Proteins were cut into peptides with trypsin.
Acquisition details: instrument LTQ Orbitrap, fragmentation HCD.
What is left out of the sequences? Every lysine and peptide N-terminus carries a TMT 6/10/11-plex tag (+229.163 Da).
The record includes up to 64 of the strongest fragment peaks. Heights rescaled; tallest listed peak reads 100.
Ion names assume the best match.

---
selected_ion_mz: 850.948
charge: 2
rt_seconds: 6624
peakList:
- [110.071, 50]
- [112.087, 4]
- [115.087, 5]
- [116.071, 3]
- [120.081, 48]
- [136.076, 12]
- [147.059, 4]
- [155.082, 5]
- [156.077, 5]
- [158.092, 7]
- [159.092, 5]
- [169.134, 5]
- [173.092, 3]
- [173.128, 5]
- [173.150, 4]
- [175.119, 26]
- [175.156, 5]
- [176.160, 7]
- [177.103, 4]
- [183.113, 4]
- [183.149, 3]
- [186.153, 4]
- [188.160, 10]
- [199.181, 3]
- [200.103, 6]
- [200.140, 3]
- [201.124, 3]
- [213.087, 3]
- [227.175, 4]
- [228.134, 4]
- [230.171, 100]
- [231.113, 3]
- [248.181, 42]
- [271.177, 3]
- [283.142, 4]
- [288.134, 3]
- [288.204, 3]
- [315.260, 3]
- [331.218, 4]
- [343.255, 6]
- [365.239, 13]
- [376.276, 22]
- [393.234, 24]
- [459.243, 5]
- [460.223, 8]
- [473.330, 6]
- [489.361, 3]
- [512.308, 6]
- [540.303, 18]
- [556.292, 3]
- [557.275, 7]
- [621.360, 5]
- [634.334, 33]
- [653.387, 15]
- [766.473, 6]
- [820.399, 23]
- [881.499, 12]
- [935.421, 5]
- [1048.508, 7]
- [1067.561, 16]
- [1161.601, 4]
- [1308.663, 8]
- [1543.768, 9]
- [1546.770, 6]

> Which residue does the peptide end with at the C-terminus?
Arginine (R)

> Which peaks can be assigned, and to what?
Imm-R-NH3: 112.087
Imm-F: 120.081
Imm-Y: 136.076
y1-NH3: 158.092
int SL-CO: 173.128
y1: 175.119
int SL-H2O: 183.113
int LL-CO: 199.181
int SL: 201.124
int LL: 227.175
tag ion: 230.171
y2-NH3: 271.177
y2: 288.204
a1: 365.239
b1: 393.234
int MQSL: 460.223
a2: 512.308
b2: 540.303
y5: 634.334
b3: 653.387
b4: 766.473
y7: 820.399
b5: 881.499
y8: 935.421
y9: 1048.508
b7: 1067.561
y10: 1161.601
y11: 1308.663

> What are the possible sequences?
{"YFLLDADMQSLR": "firm"}

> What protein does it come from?
Inactive phospholipase C-like protein 2 (PLCL2, Q9UPR0), residues 162 to 173.

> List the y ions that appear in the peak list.
y1, y2, y5, y7, y8, y9, y10 and y11.